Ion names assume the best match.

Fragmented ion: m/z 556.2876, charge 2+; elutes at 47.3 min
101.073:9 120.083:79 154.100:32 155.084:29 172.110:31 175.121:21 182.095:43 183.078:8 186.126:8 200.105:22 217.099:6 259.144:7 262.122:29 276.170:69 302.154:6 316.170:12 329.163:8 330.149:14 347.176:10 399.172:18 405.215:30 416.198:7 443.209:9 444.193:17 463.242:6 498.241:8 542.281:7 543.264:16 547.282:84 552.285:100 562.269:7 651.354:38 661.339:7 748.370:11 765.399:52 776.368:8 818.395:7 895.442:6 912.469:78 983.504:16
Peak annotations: {"175.121": "y1 +R", "276.170": "y2 +T", "405.215": "y3 +E", "552.285": "y4 +F", "651.354": "y5 +V", "765.399": "y6 +N", "912.469": "y7 +F", "983.504": "y8 +A", "200.105": "b2 +QA", "347.176": "b3 +F", "259.144": "y2-NH3", "748.370": "y6-NH3", "895.442": "y7-NH3", "182.095": "b2-H2O", "183.078": "b2-NH3", "329.163": "b3-H2O", "330.149": "b3-NH3", "443.209": "b4-H2O", "444.193": "b4-NH3", "542.281": "b5-H2O", "543.264": "b5-NH3", "818.395": "b7-H2O", "101.073": "a1", "172.110": "a2", "547.282": "precursor-H2O²⁺", "262.122": "FN internal", "120.083": "immonium F"}
Putative peptide: QAFNVFETR
Certainty: 0.99
Mods: none | Theoretical neutral mass: 1110.5458 Da | Matched intensity: 84% | Protein: Oligopeptidase F (pepF, A0AB35FY78) | Residues: 577-585 | Taxon: Leuconostoc gelidum | Order not shown by the fragments: none

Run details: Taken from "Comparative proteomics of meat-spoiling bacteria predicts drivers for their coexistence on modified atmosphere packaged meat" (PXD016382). Recorded for this sample: material: bacterial cells; medium: meat simulation medium; time: exponential growth phase. Protease used: trypsin. MS2 spectra: HCD, acquired on Q Exactive HF-X.